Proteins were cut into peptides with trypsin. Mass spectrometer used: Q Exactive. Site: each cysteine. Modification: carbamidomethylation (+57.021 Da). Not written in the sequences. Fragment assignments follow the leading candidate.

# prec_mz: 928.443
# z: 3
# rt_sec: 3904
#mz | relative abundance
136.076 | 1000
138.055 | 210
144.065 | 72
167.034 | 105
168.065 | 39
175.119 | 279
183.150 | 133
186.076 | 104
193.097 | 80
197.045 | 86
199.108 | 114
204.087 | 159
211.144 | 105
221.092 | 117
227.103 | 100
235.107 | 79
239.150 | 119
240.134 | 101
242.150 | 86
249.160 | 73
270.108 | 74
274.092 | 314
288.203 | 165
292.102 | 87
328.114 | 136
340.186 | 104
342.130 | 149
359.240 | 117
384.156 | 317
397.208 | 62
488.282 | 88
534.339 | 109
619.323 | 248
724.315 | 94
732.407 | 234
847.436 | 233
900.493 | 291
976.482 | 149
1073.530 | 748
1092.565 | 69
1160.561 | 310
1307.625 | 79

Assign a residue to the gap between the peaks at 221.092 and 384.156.
The peaks are 163.064 apart, matching tyrosine (Y) with residue mass 163.063.

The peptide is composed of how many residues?
Length: 24 residues.

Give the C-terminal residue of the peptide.
Arginine [R].

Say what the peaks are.
* 175.119 = y(1)
* 288.203 = y(2)
* 359.240 = y(3)
* 488.282 = y(4)
* 619.323 = y(5)
* 732.407 = y(6)
* 847.436 = y(7)
* 976.482 = y(8)
* 1073.530 = y(9)
* 1160.561 = y(10)
* 1307.625 = y(11)
* 221.092 = b(2)
* 384.156 = b(3)
* 1092.565 = b(9)
* 193.097 = a(2)
* 183.150 = internal-PL-CO
* 199.108 = internal-PE-CO
* 211.144 = internal-PL
* 227.103 = internal-PE
* 235.107 = internal-FS
* 242.150 = internal-LQ
* 270.108 = internal-GPD
* 328.114 = internal-PDD
* 340.186 = internal-PLE
* 342.130 = internal-PED
* 397.208 = internal-PLEG
* 136.076 = imm. Y

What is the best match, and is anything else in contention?
YGYLQKPLEGPDDFSPEDIMEALR (confidence 0.99)

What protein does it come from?
Matrix metalloproteinase-19 (MMP19, A0A9L0TG68), residues 100 to 123.